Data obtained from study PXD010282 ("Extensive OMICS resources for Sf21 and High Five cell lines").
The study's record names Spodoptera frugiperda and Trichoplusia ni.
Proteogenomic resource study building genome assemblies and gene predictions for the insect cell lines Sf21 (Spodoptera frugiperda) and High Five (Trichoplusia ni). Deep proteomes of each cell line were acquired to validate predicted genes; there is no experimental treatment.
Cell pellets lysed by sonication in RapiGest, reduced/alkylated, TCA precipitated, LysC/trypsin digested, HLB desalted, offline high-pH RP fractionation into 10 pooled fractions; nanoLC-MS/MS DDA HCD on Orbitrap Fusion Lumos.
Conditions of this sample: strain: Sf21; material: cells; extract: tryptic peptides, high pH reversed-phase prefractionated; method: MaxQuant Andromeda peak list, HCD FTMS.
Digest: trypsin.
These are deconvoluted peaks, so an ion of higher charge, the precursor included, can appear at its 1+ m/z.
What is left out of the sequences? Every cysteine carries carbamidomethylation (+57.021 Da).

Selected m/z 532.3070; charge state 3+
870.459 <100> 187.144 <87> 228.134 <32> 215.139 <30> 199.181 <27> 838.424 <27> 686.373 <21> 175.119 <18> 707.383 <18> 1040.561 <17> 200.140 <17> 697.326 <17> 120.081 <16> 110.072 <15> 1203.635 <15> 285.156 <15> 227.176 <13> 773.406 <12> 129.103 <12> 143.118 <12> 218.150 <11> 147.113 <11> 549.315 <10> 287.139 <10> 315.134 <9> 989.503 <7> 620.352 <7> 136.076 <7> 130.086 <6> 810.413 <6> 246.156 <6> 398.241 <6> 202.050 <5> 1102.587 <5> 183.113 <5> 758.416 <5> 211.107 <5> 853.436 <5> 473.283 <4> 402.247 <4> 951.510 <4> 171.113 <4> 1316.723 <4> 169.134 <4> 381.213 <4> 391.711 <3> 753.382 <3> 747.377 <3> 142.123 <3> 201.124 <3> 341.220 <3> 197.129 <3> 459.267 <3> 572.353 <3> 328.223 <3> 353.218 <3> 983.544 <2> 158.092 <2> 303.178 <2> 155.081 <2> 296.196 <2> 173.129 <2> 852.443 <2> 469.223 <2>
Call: TLLNIGIPSHFVQR (prob. 99%)
Formula: C73H119N21O19
Theoretical neutral mass: 1593.8991 Da
Precursor mass error: +0.0 ppm
Explained intensity: 66%
Backbone bonds with an ion: 11 of 13
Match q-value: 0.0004
Precursor neutral mass: 1593.899 Da
Matched peaks: H immonium 110.072, F immonium 120.081, internal IG-CO 143.118, y_1-NH3+ 158.092, internal IG 171.113, y_1+ 175.119, a_2+ 187.144, b_2-H2O+ 197.129, internal LL-CO 199.181, internal LN-CO 200.140, b_2+ 215.139, internal LL 227.176, internal LN 228.134, internal NIG 285.156, y_2+ 303.178, b_3+ 328.223, internal LLN 341.220, internal LNIG 398.241, y_3+ 402.247, internal PSHF 469.223, y_4+ 549.315, y_5+ 686.373, y_6+ 773.406, y_7-H2O+ 852.443, y_7-NH3+ 853.436, y_7+ 870.459, y_8+ 983.544, y_9+ 1040.561